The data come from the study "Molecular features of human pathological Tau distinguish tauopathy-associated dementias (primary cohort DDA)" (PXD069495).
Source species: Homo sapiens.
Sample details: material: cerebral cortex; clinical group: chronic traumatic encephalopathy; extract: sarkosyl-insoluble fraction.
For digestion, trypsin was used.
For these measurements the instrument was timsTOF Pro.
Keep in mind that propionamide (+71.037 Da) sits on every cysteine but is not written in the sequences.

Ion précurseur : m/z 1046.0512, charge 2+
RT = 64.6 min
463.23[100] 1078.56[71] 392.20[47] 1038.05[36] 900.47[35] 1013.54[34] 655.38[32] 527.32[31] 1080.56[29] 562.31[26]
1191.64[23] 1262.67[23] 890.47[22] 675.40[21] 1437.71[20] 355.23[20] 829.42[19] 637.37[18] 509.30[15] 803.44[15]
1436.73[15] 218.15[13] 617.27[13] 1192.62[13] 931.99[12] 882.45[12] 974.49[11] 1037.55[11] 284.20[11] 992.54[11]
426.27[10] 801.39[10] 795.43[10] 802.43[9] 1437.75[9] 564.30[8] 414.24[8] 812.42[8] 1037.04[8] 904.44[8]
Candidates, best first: {"VIAAATQCALSTSQLVACAK": "99%"}
Calculated monoisotopic mass: 2090.0864 Da; Mass error: +0.7 ppm; Explained intensity: 77%; Neutral mass: 2090.088 Da; Order taken from the database: V1-A3, S11-T12, A19-K20
Annotated peaks:
463.23[100] [y4] 1078.56[71] [y10] 392.20[47] [y3] 1038.05[36] [unassigned] 900.47[35] [b9] 1013.54[34] [b10] 655.38[32] [b7] 527.32[31] [b6] 1080.56[29] [unassigned] 562.31[26] [y5]
1191.64[23] [y11] 1262.67[23] [y12] 890.47[22] [y8] 675.40[21] [y6] 1437.71[20] [unassigned] 355.23[20] [b4] 829.42[19] [b8] 637.37[18] [b7-18] 509.30[15] [b6-18] 803.44[15] [y7]
1436.73[15] [y13] 218.15[13] [y2] 617.27[13] [unassigned] 1192.62[13] [unassigned] 931.99[12] [unassigned] 882.45[12] [b9-18] 974.49[11] [y9-17] 1037.55[11] [precursor-17^2+] 284.20[11] [b3] 992.54[11] [unassigned]
426.27[10] [b5] 801.39[10] [unassigned] 795.43[10] [unassigned] 802.43[9] [unassigned] 1437.75[9] [unassigned] 564.30[8] [unassigned] 414.24[8] [unassigned] 812.42[8] [unassigned] 1037.04[8] [precursor-18^2+] 904.44[8] [y17^2+]